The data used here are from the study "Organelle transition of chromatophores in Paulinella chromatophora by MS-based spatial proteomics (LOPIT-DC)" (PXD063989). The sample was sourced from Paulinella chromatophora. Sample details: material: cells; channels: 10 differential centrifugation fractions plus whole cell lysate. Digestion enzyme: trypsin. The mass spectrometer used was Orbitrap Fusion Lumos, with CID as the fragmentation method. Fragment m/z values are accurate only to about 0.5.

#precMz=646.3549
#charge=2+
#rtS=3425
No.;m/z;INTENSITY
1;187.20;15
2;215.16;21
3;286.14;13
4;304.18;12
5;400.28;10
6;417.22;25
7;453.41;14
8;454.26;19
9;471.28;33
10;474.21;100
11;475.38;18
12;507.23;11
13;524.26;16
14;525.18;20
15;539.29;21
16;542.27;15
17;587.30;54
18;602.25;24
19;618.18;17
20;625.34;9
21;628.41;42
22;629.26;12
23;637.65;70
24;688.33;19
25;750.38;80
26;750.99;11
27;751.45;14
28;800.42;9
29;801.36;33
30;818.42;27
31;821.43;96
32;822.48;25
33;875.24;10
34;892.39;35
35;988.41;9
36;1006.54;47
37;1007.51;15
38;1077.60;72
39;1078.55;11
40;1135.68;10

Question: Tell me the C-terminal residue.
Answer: R, arginine.

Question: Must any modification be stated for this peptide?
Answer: No reportable modification.

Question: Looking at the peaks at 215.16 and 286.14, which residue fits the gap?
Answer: The distance between the peaks is 70.98, which fits the residue mass of alanine (A), 71.04.

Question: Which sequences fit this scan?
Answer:
* TLANAAYLGIER (99%)

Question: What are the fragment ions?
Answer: 187.20 (a2); 215.16 (b2); 286.14 (b3); 304.18 (y2); 400.28 (b4); 417.22 (y3); 454.26 (b5-NH3); 471.28 (b5); 474.21 (y4); 475.38 (y4 iso1); 524.26 (b6-H2O); 525.18 (b6-NH3); 539.29 (y10++); 542.27 (b6); 587.30 (y5); 637.65 (prec-H2O++); 688.33 (b7-NH3); 750.38 (y6); 800.42 (b8-H2O); 801.36 (b8-NH3); 818.42 (b8); 821.43 (y7); 822.48 (y7 iso1); 892.39 (y8); 988.41 (b10 or y9-H2O); 1006.54 (y9); 1007.51 (y9 iso1); 1077.60 (y10); 1078.55 (y10 iso1)

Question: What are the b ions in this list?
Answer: b2, b3, b4, b5, b6 and b8.

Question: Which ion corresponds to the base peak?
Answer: m/z: 474.21 | Ion: y4 | Description: the last 4 residues (GIER), charge 1+

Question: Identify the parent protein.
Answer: Phycobilisome linker polypeptide (cpcC, B1X535), residues 2 to 13 (shared; other genes: 1).